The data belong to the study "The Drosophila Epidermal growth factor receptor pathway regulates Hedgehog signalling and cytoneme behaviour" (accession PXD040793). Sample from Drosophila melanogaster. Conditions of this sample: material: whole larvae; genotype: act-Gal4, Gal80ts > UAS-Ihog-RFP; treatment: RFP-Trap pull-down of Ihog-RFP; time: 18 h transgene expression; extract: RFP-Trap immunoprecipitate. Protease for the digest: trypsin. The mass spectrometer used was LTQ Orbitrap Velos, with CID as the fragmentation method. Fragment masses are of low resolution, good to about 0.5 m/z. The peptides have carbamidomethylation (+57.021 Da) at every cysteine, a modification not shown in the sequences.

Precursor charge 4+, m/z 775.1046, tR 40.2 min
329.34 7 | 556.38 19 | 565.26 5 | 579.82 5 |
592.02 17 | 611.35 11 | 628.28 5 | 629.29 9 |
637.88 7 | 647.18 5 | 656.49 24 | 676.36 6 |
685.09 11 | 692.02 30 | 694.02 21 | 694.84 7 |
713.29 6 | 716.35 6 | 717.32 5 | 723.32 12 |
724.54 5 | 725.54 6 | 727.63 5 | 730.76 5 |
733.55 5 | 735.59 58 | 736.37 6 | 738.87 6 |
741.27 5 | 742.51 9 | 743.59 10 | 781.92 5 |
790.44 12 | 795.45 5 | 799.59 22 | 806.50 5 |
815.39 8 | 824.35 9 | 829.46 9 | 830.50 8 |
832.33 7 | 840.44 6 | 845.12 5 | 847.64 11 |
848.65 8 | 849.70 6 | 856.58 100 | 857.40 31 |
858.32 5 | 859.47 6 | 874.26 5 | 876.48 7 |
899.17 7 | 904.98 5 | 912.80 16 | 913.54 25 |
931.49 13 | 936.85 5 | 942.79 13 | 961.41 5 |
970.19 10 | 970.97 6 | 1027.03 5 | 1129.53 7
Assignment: AGGSN[Deamidated]GSNNGNNNNLNQSAEAGSIENPGKPGR
Chance of being right: 0.50
Other candidates: AGGSNGSNN[Deamidated]GNNNNLNQSAEAGSIENPGKPGR - 0.15; AGGSNGSNNGN[Deamidated]NNNLNQSAEAGSIENPGKPGR - 0.10; AGGSNGSN[Deamidated]NGNNNNLNQSAEAGSIENPGKPGR - 0.05
The peaks do not settle the modification site.
Taxon: Drosophila melanogaster
Fragment assignments (top candidate): y3 (329.34) | y11++ (556.38) | y12++ (592.02) | y6 (611.35) | b8-NH3 (629.29) | y13++ (656.49) | y14++ (692.02) | b15++ (694.02) | y21+++ (723.32) | y7 (725.54) | y15++ (735.59) | y16-H2O++ (790.44) | y16++ (799.59) | y17-H2O++ (847.64) | y17++ (856.58) | y18++ (912.80) | b11 (931.49) | y28+++ (942.79) | y19++ (970.19) | y20++ (1027.03)